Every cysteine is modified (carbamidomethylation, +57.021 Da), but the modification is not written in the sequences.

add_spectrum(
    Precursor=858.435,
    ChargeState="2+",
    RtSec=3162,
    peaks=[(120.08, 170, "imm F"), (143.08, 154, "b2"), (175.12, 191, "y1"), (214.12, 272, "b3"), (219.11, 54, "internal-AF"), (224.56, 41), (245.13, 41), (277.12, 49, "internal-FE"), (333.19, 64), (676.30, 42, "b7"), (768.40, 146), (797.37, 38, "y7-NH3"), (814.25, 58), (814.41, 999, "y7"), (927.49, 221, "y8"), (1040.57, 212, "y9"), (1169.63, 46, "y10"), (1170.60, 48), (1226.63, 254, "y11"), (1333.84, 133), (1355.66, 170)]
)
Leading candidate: AAAFEGELIPAS(+27.99)QIDR
Match confidence: 80%

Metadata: For digestion, trypsin was used. Note that fragmentation was by HCD.